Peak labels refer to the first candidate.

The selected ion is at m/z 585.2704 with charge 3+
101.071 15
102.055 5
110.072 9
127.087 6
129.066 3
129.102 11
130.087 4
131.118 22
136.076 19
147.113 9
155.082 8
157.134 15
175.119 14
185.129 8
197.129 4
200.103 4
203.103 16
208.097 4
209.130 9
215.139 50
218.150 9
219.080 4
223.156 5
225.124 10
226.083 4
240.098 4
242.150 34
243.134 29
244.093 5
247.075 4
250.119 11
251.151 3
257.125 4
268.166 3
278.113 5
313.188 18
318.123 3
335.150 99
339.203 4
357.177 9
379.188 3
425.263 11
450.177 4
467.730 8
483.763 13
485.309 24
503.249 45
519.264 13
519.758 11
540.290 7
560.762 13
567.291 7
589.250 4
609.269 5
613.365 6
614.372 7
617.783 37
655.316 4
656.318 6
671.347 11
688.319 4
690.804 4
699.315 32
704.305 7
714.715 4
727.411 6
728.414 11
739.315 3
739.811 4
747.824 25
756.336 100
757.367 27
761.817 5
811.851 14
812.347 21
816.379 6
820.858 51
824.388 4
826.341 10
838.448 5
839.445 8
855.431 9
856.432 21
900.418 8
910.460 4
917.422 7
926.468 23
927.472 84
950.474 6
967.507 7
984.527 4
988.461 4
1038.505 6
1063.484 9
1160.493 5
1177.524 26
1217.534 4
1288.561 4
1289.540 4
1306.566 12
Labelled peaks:
175.119 → y1
335.150 → y2
450.177 → y3
467.730 → y7^2+
503.249 → y8^2+
560.762 → y9^2+
617.783 → y10^2+
699.315 → y11^2+
756.336 → y12^2+
820.858 → y13^2+
243.134 → b2
357.177 → b3
318.123 → y2-NH3
589.250 → y4-NH3
688.319 → y5-NH3
816.379 → y6-NH3
917.422 → y7-NH3
988.461 → y8-NH3
1217.534 → y10-NH3
609.269 → y10-NH3^2+
690.804 → y11-NH3^2+
747.824 → y12-NH3^2+
811.851 → y13-H2O^2+
812.347 → y13-NH3^2+
225.124 → b2-H2O
215.139 → a2
226.083 → EN-H2O internal
244.093 → EN internal
250.119 → NY-CO internal
278.113 → NY internal
101.071 → Q immonium
102.055 → E immonium
136.076 → Y immonium
Best candidate: IENYNDATQVRDC[Carbamidomethyl]R
ID confidence: 0.99
Modified residues: carbamidomethylation on C13
Formula: C70H112N24O27S
Calculated monoisotopic mass: 1752.7849 Da
Error: +2.5 ppm
Backbone bonds with an ion: 10 of 13
Neutral mass: 1752.789 Da
Order taken from the database: T8-R11

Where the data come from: Organism: Homo sapiens. The sample: material: stimulated saliva; extract: LysC and trypsin digest; method: nano-LC C18 reversed phase, Q Exactive HF, top12 DDA HCD. Ion dissociation was performed by HCD.